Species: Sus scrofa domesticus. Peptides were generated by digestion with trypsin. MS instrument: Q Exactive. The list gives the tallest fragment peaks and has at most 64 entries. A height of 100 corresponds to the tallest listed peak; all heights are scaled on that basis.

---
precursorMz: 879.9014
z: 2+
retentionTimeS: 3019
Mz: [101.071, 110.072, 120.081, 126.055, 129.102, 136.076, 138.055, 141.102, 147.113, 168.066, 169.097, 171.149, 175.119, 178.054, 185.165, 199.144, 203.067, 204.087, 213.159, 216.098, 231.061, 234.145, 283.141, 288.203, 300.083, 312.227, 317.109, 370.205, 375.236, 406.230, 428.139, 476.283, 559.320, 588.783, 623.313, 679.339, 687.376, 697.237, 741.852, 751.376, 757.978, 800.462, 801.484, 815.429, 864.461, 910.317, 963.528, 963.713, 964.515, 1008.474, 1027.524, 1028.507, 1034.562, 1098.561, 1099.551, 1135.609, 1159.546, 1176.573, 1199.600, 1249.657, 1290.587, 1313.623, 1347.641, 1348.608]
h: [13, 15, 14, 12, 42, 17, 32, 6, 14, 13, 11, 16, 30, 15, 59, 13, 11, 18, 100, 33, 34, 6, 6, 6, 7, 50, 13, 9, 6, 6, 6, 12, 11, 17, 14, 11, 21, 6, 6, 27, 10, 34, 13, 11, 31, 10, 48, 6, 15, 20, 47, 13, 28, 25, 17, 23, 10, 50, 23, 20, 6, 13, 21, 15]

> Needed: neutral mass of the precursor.
Neutral mass = 2 × (m/z − 1.00728) = 1757.788 Da.

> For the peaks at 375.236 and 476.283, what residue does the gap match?
That is a gap of 101.047, so it matches threonine (T) (residue mass 101.048).

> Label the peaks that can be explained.
175.119: y1 +R; 288.203: y2 +L; 375.236: y3 +S; 476.283: y4 +T; 623.313: y5 +M(+15.99); 751.376: y6 +Q; 864.461: y7 +L; 1027.524: y8 +Y; 1098.561: y9 +A; 1199.600: y10 +T; 231.061: b2 +DD; 559.320: y5-CH4SO; 687.376: y6-CH4SO; 800.462: y7-CH4SO; 963.528: y8-CH4SO; 1034.562: y9-CH4SO; 1135.609: y10-CH4SO; 1249.657: y11-CH4SO; 300.083: b3-H2O; 428.139: b4-H2O; 203.067: a2; 101.071: Q immonium; 136.076: Y immonium

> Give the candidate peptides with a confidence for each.
DDSQNTAYLQM(+15.99)TSLR
Assignment confidence: confident
Could also be: none

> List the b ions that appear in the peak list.
b2.

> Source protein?
Ig-like domain-containing protein (A0A8W4FMI6), residues 89 to 103; it is shared, with other genes numbering 1.

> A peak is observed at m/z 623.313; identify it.
Assignment for m/z 623.313: y5, i.e. the last 5 residues (MTSLR), charge 1+.

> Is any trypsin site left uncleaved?
Missed cleavages: none.